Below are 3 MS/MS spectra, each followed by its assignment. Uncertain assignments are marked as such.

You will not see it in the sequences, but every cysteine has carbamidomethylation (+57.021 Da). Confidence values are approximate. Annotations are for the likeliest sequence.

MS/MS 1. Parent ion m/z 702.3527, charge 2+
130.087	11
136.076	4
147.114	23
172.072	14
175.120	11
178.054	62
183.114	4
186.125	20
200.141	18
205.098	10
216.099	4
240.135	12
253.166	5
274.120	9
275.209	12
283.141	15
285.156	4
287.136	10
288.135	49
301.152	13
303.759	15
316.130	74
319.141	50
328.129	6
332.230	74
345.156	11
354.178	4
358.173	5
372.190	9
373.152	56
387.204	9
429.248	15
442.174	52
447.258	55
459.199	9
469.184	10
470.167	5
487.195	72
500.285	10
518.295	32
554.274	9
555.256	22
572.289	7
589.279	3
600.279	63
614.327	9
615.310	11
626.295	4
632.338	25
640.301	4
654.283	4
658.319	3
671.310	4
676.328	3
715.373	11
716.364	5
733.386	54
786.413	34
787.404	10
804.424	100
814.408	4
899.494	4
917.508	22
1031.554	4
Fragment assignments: 147.114 y1 +K, 275.209 y2 +K, 332.230 y3 +G, 447.258 y4 +D, 518.295 y5 +A, 632.338 y6 +N, 733.386 y7 +T, 804.424 y8 +A, 917.508 y9 +I, 1031.554 y10 +N, 316.130 b3 +[Gln->pyro-Glu]-QGF, 373.152 b4 +G, 487.195 b5 +N, 600.279 b6 +I, 130.087 y1-NH3, 429.248 y4-H2O, 500.285 y5-H2O, 614.327 y6-H2O, 615.310 y6-NH3, 715.373 y7-H2O, 716.364 y7-NH3, 786.413 y8-H2O, 787.404 y8-NH3, 899.494 y9-H2O, 469.184 b5-H2O, 470.167 b5-NH3, 288.135 a3, 345.156 a4, 459.199 a5, 572.289 a6, 172.072 internal GN, 186.125 internal GK, 205.098 internal GF, 216.099 internal TN, 285.156 internal GNI, 287.136 internal ATN, 301.152 internal DGK, 319.141 internal FGN, 358.173 internal ATNA, 372.190 internal ADGK
Shortlist:
- [Gln->pyro-Glu]-QGFGNIATNADGKK 0.99

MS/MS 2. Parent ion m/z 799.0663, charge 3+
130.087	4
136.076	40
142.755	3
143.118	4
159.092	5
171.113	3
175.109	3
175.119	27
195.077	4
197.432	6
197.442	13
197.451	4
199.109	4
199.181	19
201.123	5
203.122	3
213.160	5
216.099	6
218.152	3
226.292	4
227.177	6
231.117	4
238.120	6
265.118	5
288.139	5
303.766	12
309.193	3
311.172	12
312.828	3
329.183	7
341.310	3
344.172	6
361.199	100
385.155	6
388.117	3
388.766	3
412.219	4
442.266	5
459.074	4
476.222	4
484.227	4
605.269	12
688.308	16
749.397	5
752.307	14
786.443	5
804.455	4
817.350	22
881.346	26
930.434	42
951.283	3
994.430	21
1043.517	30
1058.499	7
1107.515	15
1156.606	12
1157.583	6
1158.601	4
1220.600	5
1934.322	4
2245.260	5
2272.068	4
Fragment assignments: 175.119 y1 +R, 361.199 y2 +W, 476.222 y3 +D, 605.269 y4 +E, 752.307 y5 +M[Oxidation], 881.346 y6 +E, 994.430 y7 +I, 1107.515 y8 +L, 1220.600 y9 +L, 201.123 b2 +IS, 329.183 b3 +Q, 442.266 b4 +L, 344.172 y2-NH3, 688.308 y5-CH4SO, 817.350 y6-CH4SO, 930.434 y7-CH4SO, 1043.517 y8-CH4SO, 1156.606 y9-CH4SO, 311.172 b3-H2O, 1058.499 b10-H2O, 171.113 internal PT-CO, 199.109 internal PT, 199.181 internal LL-CO, 213.160 internal VL, 216.099 internal SQ, 227.177 internal LL, 159.092 Imm-W
Shortlist:
- ISQLTM[Oxidation]MGPTVLLIEM[Oxidation]EDWR 0.50
- ISQLTMM[Oxidation]GPTVLLIEM[Oxidation]EDWR 0.50

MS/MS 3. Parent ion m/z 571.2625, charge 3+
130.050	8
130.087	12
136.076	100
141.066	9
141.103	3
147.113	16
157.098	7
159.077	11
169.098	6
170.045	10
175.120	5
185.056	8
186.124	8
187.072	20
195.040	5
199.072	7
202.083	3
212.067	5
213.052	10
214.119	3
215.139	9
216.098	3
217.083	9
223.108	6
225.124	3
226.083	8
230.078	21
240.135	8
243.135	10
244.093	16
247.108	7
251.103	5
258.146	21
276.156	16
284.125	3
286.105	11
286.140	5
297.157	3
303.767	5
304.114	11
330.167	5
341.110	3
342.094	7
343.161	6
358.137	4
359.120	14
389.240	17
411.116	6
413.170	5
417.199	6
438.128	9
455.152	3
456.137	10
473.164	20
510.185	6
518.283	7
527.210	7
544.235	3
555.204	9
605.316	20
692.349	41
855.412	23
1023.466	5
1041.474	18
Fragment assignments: 147.113 y1 +K, 276.156 y2 +E, 389.240 y3 +L, 518.283 y4 +E, 605.316 y5 +S, 692.349 y6 +S, 855.412 y7 +Y, 1041.474 y9 +GE, 230.078 b2 +DN, 359.120 b3 +E, 473.164 b4 +N, 130.087 y1-NH3, 258.146 y2-H2O, 1023.466 y9-H2O, 212.067 b2-H2O, 213.052 b2-NH3, 341.110 b3-H2O, 342.094 b3-NH3, 455.152 b4-H2O, 456.137 b4-NH3, 555.204 b5-NH3, 202.083 a2, 157.098 internal VG, 159.077 internal GE-CO, 186.124 internal NV-CO, 187.072 internal GE, 199.072 internal SE-H2O, 214.119 internal NV, 215.139 internal EL-CO, 216.098 internal NE-CO, 217.083 internal SE, 223.108 internal YS-CO, 225.124 internal EL-H2O, 226.083 internal NE-H2O, 243.135 internal EL, 244.093 internal NE, 251.103 internal YS, 286.105 internal SSE-H2O, 286.140 internal VGE, 304.114 internal SSE, 330.167 internal SEL, 343.161 internal ENV, 358.137 internal NEN, 417.199 internal SSEL, 136.076 Imm-Y
Shortlist:
- DNENVVGEYSSELEK 0.99

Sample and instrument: Origin (species): Equus caballus. Sample details: material: dental pulp of cheek tooth; extract: guanidine hydrochloride extract. Proteolysis: trypsin. Instrument: Q Exactive HF.